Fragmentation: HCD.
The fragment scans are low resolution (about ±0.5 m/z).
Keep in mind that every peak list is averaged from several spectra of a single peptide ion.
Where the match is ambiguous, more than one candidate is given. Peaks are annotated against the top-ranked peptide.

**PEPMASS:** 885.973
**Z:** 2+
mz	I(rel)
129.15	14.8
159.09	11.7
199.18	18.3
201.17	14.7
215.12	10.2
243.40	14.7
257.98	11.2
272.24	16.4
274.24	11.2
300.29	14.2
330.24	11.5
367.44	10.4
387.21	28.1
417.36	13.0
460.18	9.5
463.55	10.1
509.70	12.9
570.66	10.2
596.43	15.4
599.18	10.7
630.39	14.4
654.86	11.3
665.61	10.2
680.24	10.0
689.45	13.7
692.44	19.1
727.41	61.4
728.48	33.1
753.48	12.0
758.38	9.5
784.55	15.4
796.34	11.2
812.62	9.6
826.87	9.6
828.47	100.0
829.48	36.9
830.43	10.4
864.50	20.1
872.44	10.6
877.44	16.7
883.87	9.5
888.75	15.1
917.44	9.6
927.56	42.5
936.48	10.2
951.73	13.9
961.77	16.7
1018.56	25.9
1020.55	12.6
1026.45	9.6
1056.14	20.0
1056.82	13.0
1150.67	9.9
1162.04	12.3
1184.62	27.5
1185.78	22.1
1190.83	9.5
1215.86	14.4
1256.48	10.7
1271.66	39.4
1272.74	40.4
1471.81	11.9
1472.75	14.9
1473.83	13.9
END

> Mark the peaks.
460.18 -> y4; 630.39 -> y6; 727.41 -> y7; 828.47 -> y8; 927.56 -> y9; 1184.62 -> y11; 1271.66 -> y12; 1471.81 -> y14; 300.29 -> b2; 387.21 -> b3; 1026.45 -> b9-H2O; 272.24 -> a2; 159.09 -> imm(W); 728.48 -> y7 isotope; 829.48 -> y8 isotope; 1185.78 -> y11 isotope

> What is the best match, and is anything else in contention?
LWSLSEQVTPAVGVER
ID confidence: confident, 99%